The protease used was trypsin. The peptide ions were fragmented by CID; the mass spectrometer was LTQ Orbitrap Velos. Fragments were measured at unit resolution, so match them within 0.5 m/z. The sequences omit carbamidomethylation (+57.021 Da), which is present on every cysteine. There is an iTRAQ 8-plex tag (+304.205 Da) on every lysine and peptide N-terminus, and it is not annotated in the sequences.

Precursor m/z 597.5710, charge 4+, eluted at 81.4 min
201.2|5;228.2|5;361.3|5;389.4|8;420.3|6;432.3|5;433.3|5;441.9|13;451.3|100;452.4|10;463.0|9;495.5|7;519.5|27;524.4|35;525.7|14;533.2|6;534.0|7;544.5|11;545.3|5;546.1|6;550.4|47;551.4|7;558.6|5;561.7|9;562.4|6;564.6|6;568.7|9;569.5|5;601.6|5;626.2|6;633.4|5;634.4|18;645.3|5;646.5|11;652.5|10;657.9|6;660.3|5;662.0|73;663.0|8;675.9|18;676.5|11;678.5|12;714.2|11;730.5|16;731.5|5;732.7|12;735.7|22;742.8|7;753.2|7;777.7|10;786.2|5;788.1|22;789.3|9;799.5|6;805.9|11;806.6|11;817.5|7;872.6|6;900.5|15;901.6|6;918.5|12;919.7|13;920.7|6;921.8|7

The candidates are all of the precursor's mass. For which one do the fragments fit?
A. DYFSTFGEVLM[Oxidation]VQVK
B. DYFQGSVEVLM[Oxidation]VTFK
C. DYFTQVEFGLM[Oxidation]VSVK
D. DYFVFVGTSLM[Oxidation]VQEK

A = DYFSTFGEVLM[Oxidation]VQVK.

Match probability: 0.99
Fragment assignments: 389.4 y4++, 420.3 b1, 451.3 y1, 452.4 y1 M+1, 463.0 y5++, 519.5 y6++, 550.4 y2, 551.4 y2 M+1, 633.4 y8++, 662.0 y9++, 675.9 b9++, 678.5 y3, 730.5 b3, 731.5 b3 M+1, 732.7 b10++, 735.7 y10++, 777.7 y4 or y11-NH3++, 786.2 y11++, 799.5 b4-H2O, 805.9 b11++, 817.5 b4, 900.5 b5-H2O, 901.6 b5-H2O M+1, 918.5 b5, 919.7 b13++